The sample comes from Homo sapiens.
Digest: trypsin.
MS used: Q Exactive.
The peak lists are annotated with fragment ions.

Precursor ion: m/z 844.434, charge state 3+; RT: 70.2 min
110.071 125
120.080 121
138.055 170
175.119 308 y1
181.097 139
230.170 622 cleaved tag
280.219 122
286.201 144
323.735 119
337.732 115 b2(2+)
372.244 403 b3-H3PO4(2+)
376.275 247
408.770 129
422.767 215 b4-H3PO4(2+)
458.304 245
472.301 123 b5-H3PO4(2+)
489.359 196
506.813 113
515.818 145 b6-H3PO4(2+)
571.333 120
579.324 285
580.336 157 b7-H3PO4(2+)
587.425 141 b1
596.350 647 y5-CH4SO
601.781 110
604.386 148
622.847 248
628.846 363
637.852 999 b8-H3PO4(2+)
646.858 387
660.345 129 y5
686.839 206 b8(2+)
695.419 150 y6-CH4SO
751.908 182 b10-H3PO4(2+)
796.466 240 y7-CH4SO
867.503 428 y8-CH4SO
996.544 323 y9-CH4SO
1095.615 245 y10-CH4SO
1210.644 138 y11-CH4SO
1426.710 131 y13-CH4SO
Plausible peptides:
1) (+229.16)-K(+229.16)SS(+79.97)TVSEDVEATVPM(+15.99)LQR - fairly high, 90%
2) (+229.16)-K(+229.16)SST(+79.97)VSEDVEATVPM(+15.99)LQR - very low, 5%
The site of the modification is ambiguous.
Formula: C98[13C]8H182N25[15N]2O39PS | Theoretical neutral mass: 2530.2756 Da | Matched intensity: 63% | Protein match: Volume-regulated anion channel subunit LRRC8A (LRRC8A, Q8IWT6) | Location: 197-214 | Measured neutral mass: 2530.280 Da | Residues the ladder does not order: S3-D8, V9-V13, P14-Q17